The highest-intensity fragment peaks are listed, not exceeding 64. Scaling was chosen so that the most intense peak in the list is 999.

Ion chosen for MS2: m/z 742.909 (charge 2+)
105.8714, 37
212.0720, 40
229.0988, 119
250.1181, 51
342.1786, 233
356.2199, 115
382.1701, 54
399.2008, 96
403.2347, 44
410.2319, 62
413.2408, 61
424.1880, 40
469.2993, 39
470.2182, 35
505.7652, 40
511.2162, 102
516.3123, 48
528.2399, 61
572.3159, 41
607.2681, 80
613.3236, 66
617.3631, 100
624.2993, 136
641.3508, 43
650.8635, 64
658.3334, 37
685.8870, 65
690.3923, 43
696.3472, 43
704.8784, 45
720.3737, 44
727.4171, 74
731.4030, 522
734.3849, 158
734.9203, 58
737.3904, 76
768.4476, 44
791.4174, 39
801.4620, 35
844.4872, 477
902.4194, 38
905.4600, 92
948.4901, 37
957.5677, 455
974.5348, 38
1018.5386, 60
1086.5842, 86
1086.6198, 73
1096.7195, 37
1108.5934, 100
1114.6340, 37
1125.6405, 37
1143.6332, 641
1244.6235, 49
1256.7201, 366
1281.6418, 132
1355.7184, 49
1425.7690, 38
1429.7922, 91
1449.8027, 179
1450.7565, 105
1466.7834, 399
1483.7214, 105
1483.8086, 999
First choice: NNLGELINTLNAAK 99%
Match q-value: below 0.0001; Order not fixed by the main ion series: N11-K14
Assigned peaks:
1143.6332 y11+
731.4030 y7+
844.4872 y8+
957.5677 y9+
1256.7201 y12+
342.1786 b3+
734.3849 prec-NH3++
624.2993 b6-NH3+
356.2199 internal ELI
511.2162 b5-NH3+
617.3631 y6+
399.2008 b4+
737.3904 b7-NH3+
1086.6198 y10+
685.8870 y13++
528.2399 b5+
413.2408 internal LGEL
382.1701 b4-NH3+
516.3123 y5+
403.2347 y4+
572.3159 y11++
1125.6405 y11-H2O+

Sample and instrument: Sample source (organism): Bos taurus. Experimental condition: material: feces; setting: rewilded free-ranging herd, forest and coastal foraging; extract: microbial cell protein, in-gel tryptic digest. Protease used: trypsin. The instrument used was timsTOF Pro.